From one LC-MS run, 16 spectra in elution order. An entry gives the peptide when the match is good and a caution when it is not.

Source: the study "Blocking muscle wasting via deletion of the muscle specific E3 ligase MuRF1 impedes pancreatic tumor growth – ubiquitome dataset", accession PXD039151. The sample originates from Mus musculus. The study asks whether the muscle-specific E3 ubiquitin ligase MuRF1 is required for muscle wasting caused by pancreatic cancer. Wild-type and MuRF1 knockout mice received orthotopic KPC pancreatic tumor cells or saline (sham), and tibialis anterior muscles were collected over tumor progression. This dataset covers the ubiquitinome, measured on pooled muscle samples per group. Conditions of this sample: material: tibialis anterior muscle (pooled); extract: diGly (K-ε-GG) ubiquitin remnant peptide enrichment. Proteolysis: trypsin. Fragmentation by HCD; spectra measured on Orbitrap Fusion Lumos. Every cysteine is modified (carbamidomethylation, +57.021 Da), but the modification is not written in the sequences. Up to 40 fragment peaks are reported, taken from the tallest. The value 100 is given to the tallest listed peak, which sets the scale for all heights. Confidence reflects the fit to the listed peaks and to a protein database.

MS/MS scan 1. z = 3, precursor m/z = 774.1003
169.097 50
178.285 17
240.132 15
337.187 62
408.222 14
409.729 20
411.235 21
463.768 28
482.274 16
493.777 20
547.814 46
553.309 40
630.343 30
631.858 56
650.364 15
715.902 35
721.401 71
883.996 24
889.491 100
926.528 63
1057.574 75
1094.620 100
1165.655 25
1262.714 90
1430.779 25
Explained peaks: y10+ = 1094.620 | b9+ = 889.491 | y12+ = 1262.714 | b11+ = 1057.574 | b7+ = 721.401 | y8+ = 926.528 | APAP internal = 337.187 | y12++ = 631.858 | PA internal = 169.097 | y10++ = 547.814 | b5+ = 553.309 | y14++ = 715.902 | y5+ = 630.343 | y8++ = 463.768 | y11+ = 1165.655 | y14+ = 1430.779 | y18++ = 883.996 | b3+ = 411.235 | b8++ = 409.729 | b10++ = 493.777 | b4+ = 482.274 | PAA internal = 240.132 | b6+ = 650.364 | PAAAP internal = 408.222
Proposed peptide: K[GG]PAAAPAPAPAPAPAPAKPKEEK via the M+1 peak (highly likely)

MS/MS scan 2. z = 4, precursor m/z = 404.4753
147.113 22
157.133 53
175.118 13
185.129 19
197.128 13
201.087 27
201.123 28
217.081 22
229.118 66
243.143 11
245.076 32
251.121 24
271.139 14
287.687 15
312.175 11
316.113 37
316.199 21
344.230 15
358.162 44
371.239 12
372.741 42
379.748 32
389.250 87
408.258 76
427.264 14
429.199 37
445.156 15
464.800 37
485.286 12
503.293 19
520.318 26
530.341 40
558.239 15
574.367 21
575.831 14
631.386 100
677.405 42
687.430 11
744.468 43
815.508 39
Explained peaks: y5+ = 631.386 | y2+ = 389.250 | y7++ = 408.258 | b2+ = 229.118 | LA-CO internal = 157.133 | b3+ = 358.162 | y6+ = 744.468 | y6++ = 372.741 | y7+ = 815.508 | b4+ = 429.199 | DEA internal = 316.113 | y8++ = 464.800 | DE internal = 245.076 | a2+ = 201.123 | EA internal = 201.087 | y9-NH3++ = 520.318 | y1+ = 147.113 | DE-CO internal = 217.081 | y5++ = 316.199 | LA internal = 185.129 | y4+ = 503.293 | b5+ = 558.239 | DEAE internal = 445.156 | y2-H2O+ = 371.239 | y4-H2O+ = 485.286 | KGG internal = 243.143
Proposed peptide: LDEAEQLALKGGK[GG]K via the M+1 peak (about even); LDEAEQLALK[GG]GGKK via the M+1 peak (less likely); LDEAEQIALK[GG]GGKK via the M+1 peak (less likely)

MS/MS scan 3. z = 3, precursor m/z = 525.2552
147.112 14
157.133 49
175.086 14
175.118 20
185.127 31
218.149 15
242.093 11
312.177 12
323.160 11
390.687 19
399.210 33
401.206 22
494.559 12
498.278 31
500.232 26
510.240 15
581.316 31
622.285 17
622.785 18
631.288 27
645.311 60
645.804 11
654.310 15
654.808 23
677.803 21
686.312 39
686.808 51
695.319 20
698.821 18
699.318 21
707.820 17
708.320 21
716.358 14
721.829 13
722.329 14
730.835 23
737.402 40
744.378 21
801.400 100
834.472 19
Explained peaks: y7+ = 801.400 | y5+ = 645.311 | y12-NH3++ = 686.808 | a2+ = 157.133 | y7-CH4SO+ = 737.402 | y12-H2O++ = 686.312 | y3+ = 399.210 | b2+ = 185.127 | y4+ = 498.278 | y5-CH4SO+ = 581.316 | y11++ = 631.288 | y13++ = 730.835 | y7++ = 401.206 | y6+ = 744.378 | y12++ = 695.319 | y1+ = 175.118 | y11-H2O++ isotope = 622.785 | y11-H2O++ = 622.285 | y13-NH3++ = 722.329 | y13-H2O++ = 721.829 | y2+ = 312.177 | y5++ = 323.160
Proposed peptide: LAQSNGW[Oxidation]GVM[Oxidation]VSHR (more likely than not)

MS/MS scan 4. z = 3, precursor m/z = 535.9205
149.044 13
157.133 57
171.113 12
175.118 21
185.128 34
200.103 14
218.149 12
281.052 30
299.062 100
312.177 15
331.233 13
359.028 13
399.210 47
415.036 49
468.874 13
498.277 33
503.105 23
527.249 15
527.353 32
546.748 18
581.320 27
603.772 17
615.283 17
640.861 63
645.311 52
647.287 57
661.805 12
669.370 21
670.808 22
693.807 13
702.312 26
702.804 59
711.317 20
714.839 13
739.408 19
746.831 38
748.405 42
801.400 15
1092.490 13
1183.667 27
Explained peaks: y12-NH3++ = 702.804 | y11++ = 647.287 | a2+ = 157.133 | y3+ = 399.210 | y13++ = 746.831 | b2+ = 185.128 | y4+ = 498.277 | y12-H2O++ = 702.312 | y1+ = 175.118 | y12++ = 711.317 | y2+ = 312.177
Proposed peptide: LAQENGWGVMVSHR + a sodium ion in place of a proton (+21.982 Da) (site open) (highly likely)

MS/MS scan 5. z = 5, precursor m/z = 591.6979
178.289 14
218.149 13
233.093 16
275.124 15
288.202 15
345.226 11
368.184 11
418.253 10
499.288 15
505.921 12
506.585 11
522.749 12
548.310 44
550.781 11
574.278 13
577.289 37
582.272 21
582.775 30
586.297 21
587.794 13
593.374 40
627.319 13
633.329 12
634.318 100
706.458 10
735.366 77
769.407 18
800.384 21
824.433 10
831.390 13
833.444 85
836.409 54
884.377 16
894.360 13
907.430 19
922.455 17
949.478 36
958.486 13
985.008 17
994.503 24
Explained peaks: y7+ = 634.318 | b16++ = 833.444 | y8+ = 735.366 | y9+ = 836.409 | b5+ = 593.374 | y6+ = 577.289 | b18-H2O++ = 949.478 | b19-H2O++ = 985.008 | MT internal = 233.093 | y2+ = 218.149 | b18++ = 958.486 | y8++ = 368.184 | b7++ = 418.253 | b6+ = 706.458 | b16-H2O++ = 824.433
Proposed peptide: KHTLIIEGATKADSAEYSAMTTGGQSSAK via the M+1 peak (highly likely)

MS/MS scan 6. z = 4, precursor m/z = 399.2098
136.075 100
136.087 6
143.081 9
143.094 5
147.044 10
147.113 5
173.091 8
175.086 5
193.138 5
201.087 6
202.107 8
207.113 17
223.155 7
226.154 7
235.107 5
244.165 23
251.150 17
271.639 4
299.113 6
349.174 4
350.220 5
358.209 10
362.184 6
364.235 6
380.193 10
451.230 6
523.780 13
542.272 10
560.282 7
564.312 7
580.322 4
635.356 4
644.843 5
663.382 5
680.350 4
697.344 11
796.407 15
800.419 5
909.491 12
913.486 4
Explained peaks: imm(Y) = 136.075 | y2+ = 244.165 | LH internal = 251.150 | a2+ = 207.113 | y6+ = 796.407 | y8++ = 523.780 | y7+ = 909.491 | y5+ = 697.344 | ELH internal = 380.193 | y4-H2O+ = 542.272 | y3+ = 358.209 | AA internal = 143.081 | AE-CO internal = 173.091 | y4+ = 560.282 | y2-H2O+ = 226.154 | LH-CO internal = 223.155 | AE internal = 201.087 | LHL internal = 364.235 | AELH internal = 451.230 | ELH-H2O internal = 362.184 | b2+ = 235.107 | y1+ = 147.113 | HLV internal = 350.220 | y10++ = 644.843 | y5++ = 349.174 | y9++ = 580.322
Proposed peptide: YAAELHLVHW[Oxidation]NPK (more likely than not)

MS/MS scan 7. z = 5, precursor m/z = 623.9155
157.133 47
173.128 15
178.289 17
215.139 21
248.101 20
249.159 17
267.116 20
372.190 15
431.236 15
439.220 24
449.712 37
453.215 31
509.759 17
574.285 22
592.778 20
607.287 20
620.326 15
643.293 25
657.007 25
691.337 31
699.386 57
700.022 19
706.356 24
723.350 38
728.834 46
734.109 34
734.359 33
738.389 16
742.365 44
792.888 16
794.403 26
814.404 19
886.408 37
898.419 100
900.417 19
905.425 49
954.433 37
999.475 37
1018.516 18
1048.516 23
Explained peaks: y8+ = 898.419 | b8+ = 905.425 | a2+ = 157.133 | y13++ = 728.834 | b7+ = 742.365 | y8++ = 449.712 | y9+ = 999.475 | b8++ = 453.215 | b6+ = 643.293 | y18+++ = 657.007 | b19+++ = 706.356 | b10++ = 574.285 | TL internal = 215.139 | y5+ = 607.287 | y19+++ = 700.022 | b9+ = 1018.516 | b9++ = 509.759 | y14++ = 792.888
Proposed peptide: ALSD[Dehydrated]HHVYLEGTLLKPNM[Oxidation]VTPGHACTQK (less likely); ALS[Dehydrated]DHHVYLEGTLLKPNM[Oxidation]VTPGHACTQK (less likely)
The fragments leave the site open.

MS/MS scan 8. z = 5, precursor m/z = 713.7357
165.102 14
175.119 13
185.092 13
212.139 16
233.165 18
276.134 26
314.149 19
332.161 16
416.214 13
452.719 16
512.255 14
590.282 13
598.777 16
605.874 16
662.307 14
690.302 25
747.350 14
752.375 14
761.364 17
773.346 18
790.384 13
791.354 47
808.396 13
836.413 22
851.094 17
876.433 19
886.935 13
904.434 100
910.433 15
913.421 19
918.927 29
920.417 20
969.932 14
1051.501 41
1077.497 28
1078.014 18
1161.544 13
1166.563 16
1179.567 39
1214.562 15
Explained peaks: b7+ = 904.434 | b6+ = 791.354 | b8+ = 1051.501 | b9+ = 1179.567 | b5+ = 690.302 | PSF-H2O internal = 314.149 | a7+ = 876.433 | b6-H2O+ = 773.346 | PSF internal = 332.161 | b7++ = 452.719 | b12-NH3++ = 747.350 | a5+ = 662.307 | b9++ = 590.282 | b9-H2O+ = 1161.544
Proposed peptide: FRCPETLFQPSFLGMESCGIHETTFNSIMK (about even)

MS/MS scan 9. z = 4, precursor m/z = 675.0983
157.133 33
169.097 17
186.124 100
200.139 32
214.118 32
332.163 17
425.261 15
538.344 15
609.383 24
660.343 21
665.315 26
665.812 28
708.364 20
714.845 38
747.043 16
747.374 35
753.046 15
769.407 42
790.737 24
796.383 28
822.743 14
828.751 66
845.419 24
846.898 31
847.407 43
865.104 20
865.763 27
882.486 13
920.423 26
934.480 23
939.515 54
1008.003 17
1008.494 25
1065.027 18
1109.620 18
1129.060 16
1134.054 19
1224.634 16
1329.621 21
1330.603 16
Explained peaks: a2+ = 186.124 | y21+++ = 828.751 | y8+ = 939.515 | y6+ = 769.407 | b2+ = 214.118 | y20+++ = 790.737 | y5+ = 609.383 | y16++ = 934.480 | y10+ = 1109.620 | y18++ = 1065.027 | y17++ = 1008.003 | y11+ = 1224.634 | y19++ = 1129.060 | y19+++ = 753.046 | y3+ = 425.261 | y4+ = 538.344 | y7+ = 882.486
Proposed peptide: NVNIQNFHTSW[Trp->Kynurenin]KDGLGLCALIHR (more likely than not)

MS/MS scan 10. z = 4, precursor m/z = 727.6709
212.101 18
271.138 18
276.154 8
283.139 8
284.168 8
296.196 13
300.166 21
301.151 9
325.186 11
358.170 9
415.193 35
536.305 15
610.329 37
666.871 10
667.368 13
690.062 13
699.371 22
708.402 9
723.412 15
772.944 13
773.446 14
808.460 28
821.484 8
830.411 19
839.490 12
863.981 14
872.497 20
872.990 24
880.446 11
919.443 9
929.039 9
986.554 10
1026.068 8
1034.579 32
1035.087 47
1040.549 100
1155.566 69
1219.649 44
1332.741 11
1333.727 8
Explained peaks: y17++ isotope = 1035.087 | y9+ = 1219.649 | y9++ = 610.329 | y17++ = 1034.579 | y13++ = 808.460 | y14++ = 872.497 | y11++ = 723.412 | y12++ isotope = 773.446 | y14-NH3++ = 863.981 | y12++ = 772.944 | b3-H2O+ = 296.196 | y10++ isotope = 667.368 | y17+++ = 690.062 | b9+ = 839.490 | LPN internal = 325.186 | y10+ = 1332.741 | y7+ = 880.446 | y10++ = 666.871 | y15++ = 929.039 | b8-H2O+ = 708.402 | y2+ = 284.168 | y17-NH3++ = 1026.068 | b9-H2O+ = 821.484
Proposed peptide: VTIAQGGVLPNIQAVLLPK[GG]KTETHHK via the M+1 peak (more likely than not); VTIAQGGVLPNIQAVLLPKK[GG]TETHHK via the M+1 peak (less likely)
The fragments leave the site open.

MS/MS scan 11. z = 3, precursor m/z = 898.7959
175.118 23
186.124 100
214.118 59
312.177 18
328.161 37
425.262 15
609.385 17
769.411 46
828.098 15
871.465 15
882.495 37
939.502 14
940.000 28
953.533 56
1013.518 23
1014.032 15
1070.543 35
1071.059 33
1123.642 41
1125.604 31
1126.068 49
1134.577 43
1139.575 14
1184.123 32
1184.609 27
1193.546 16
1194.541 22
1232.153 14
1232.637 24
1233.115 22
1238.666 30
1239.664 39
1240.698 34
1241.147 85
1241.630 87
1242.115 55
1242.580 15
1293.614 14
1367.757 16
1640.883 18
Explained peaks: none made
Proposed peptide: no confident match

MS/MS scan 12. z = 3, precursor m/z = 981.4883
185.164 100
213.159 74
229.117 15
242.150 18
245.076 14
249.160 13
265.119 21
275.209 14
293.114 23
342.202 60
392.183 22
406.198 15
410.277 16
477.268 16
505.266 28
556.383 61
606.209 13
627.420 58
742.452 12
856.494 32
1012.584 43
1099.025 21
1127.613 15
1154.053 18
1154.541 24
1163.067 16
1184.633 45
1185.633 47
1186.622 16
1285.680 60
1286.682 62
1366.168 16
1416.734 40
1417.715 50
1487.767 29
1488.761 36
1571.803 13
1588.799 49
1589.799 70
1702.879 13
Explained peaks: a2+ = 185.164 | b2+ = 213.159 | y16+ isotope = 1589.799 | y13+ isotope = 1286.682 | y5+ = 556.383 | b3+ = 342.202 | y13+ = 1285.680 | y6+ = 627.420 | y16+ = 1588.799 | y12+ isotope = 1185.633 | y12+ = 1184.633 | y10+ = 1012.584 | y14+ = 1416.734 | y15+ isotope = 1488.761 | y8+ = 856.494 | y15+ = 1487.767 | b4+ = 505.266 | EY internal = 293.114 | VEY internal = 392.183 | EY-CO internal = 265.119 | y22-NH3++ = 1154.053 | LQ internal = 242.150 | PALK internal = 410.277 | EYL internal = 406.198 | VE internal = 229.117 | y11+ = 1127.613 | y2+ = 275.209 | DE internal = 245.076 | y7+ = 742.452
Proposed peptide: IVEYLQSYDEITAMTGDGVNDAPALKK via the M+1 peak (about even); IVEYLQ[Deamidated]SYDEITAMTGDGVNDAPALKK (less likely)

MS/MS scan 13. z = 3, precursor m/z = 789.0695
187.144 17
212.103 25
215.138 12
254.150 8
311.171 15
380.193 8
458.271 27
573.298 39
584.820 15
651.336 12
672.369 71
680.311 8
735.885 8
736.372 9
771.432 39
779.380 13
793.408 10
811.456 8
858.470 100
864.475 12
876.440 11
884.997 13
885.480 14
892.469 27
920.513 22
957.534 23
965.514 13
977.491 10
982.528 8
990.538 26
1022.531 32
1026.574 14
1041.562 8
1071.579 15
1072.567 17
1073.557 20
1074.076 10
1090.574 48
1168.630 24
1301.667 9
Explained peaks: none made
Proposed peptide: unidentified

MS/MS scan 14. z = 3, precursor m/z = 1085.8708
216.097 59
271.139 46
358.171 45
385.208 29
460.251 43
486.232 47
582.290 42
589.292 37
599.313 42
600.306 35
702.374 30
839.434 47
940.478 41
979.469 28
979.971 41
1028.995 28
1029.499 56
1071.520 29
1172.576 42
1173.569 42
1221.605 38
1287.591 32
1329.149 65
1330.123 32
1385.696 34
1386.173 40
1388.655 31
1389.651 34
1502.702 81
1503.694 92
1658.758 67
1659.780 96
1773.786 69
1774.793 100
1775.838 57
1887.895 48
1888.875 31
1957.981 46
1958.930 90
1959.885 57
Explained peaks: y16+ isotope = 1774.793 | y13+ isotope = 1503.694 | y13+ = 1502.702 | y16+ = 1773.786 | y15+ = 1658.758 | QS internal = 216.097 | y19++ isotope = 1029.499 | y7+ = 839.434 | b5+ = 486.232 | b3+ = 271.139 | b4+ = 358.171 | y4+ = 460.251 | y10+ isotope = 1173.569 | b6-NH3+ = 582.290 | b6+ = 599.313 | y10+ = 1172.576 | y18++ isotope = 979.971 | y8+ = 940.478 | y5+ = 589.292 | b27-NH3++ = 1389.651 | y11+ = 1287.591 | y12+ = 1388.655 | y6+ = 702.374 | GDLV internal = 385.208 | y9+ = 1071.520 | y19++ = 1028.995 | y18++ = 979.469
Proposed peptide: AAQSQLSQGDLVVAIDGVNTDTMTHLEAQNK via the M+1 peak (more likely than not); AAQSQLSQGDLVVAIDGVN[Deamidated]TDTMTHLEAQNK (less likely)

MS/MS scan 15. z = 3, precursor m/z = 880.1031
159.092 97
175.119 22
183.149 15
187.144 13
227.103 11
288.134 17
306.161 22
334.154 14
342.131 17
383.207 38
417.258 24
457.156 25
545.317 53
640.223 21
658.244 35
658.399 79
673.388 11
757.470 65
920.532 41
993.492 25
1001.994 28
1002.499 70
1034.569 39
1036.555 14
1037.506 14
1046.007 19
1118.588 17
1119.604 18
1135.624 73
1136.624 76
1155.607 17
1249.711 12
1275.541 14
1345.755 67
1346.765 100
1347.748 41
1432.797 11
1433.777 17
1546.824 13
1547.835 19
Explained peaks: y10+ isotope = 1346.765 | imm(W) = 159.092 | y4+ = 658.399 | y8+ isotope = 1136.624 | y8+ = 1135.624 | y17++ isotope = 1002.499 | y10+ = 1345.755 | y5+ = 757.470 | y3+ = 545.317 | y6+ = 920.532 | y7+ = 1034.569 | b3-H2O+ = 383.207 | y17++ = 1001.994 | PEDD internal = 457.156 | y17-NH3++ = 993.492 | y2+ = 417.258 | y1+ = 175.119 | WF-CO internal = 306.161 | y13+ isotope = 1547.835 | PED internal = 342.131 | TW internal = 288.134 | y8-NH3+ = 1118.588 | WF internal = 334.154 | a2+ = 187.144 | y13+ = 1546.824 | y10++ = 673.388 | PE internal = 227.103 | y11+ = 1432.797
Proposed peptide: LTWFSPEDDGGSPITNYVIQK[GG]R via the M+1 peak (almost certain)

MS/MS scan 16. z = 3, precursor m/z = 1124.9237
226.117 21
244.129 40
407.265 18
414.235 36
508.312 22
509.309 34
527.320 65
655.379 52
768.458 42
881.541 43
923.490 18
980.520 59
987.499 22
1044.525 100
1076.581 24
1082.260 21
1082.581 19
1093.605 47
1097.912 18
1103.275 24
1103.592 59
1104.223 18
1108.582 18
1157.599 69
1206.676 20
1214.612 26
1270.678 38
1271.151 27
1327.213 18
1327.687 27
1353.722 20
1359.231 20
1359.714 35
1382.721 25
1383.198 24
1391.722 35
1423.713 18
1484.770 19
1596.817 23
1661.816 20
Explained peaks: b5+ = 527.320 | b6+ = 655.379 | b8+ = 881.541 | b7+ = 768.458 | b4+ = 414.235 | b25++ = 1359.714 | b5-H2O+ = 509.309 | y4+ = 508.312 | y25++ = 1423.713 | y3+ = 407.265
Proposed peptide: VADKIQLINYMLDKVNEMIIGGGMAFTFLK (about even)